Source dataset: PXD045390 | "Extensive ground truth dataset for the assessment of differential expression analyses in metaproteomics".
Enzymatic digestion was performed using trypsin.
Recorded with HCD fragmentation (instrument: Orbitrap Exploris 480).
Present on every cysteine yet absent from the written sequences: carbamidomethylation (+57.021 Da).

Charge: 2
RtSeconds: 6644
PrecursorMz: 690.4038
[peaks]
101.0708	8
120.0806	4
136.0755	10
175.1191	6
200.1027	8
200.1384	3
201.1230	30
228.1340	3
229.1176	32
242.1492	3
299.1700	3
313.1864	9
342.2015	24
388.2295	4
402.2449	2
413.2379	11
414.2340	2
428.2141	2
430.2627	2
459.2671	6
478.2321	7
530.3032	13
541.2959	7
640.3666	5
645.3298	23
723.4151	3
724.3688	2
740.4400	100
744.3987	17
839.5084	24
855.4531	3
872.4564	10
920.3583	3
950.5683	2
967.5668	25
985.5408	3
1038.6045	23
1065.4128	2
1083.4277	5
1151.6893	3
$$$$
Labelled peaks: 175.1191 [y1] | 402.2449 [y3] | 530.3032 [y4] | 740.4400 [y6] | 839.5084 [y7] | 967.5668 [y8] | 1038.6045 [y9] | 1151.6893 [y10] | 229.1176 [b2] | 342.2015 [b3] | 413.2379 [b4] | 541.2959 [b5] | 640.3666 [b6] | 723.4151 [y6-NH3] | 201.1230 [a2] | 200.1027 [internal AQ] | 200.1384 [internal QV-CO] | 228.1340 [internal QV] | 242.1492 [internal LQ] | 299.1700 [internal AQV] | 313.1864 [internal LAQ] | 101.0708 [immonium Q]
Call: DLLAQVPLQNIR
Certainty: 0.50
Other possibilities: DLLAQVPLQNLR, 0.50
The I/L forms fit the peaks equally well.
Precursor neutral mass: 1378.793 Da
Apparently also in the isolation window: DIGSGPYDDYLQVDAAVNR, 3+, precursor 689.99. Ions: 388.2295 [y3] | 459.2671 [y4] | 645.3298 [y6] | 744.3987 [y7] | 872.4564 [y8] | 920.3583 [b9] | 985.5408 [y9] | 1083.4277 [b10]